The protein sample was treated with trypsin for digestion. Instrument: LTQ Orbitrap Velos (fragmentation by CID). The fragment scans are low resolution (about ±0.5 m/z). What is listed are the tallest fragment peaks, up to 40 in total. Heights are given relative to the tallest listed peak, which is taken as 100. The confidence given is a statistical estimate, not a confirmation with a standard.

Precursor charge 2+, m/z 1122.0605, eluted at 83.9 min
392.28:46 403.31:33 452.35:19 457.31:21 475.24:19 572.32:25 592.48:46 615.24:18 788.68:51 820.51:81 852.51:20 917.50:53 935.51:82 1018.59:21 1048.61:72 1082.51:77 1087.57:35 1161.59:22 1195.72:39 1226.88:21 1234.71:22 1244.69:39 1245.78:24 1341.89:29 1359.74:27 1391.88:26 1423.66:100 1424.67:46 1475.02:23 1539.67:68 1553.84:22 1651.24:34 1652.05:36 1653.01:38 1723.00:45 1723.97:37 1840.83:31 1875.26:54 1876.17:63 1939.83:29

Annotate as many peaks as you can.
1423.66 -> y12, 935.51 -> b6, 820.51 -> b5, 1082.51 -> y9, 1048.61 -> b7, 917.50 -> b6-H2O, 592.48 -> b3, 1424.67 -> y12 M+1, 392.28 -> b1, 1723.00 -> b13, 1195.72 -> y10, 1244.69 -> b9-H2O, 1723.97 -> b13 M+1, 1391.88 -> b10, 1245.78 -> b9-H2O M+1, 1161.59 -> b8, 1234.71 -> a9, 852.51 -> y7

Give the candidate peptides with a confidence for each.
(+304.21)-SSLLDDLLTESEDM(+15.99)AQR (90%)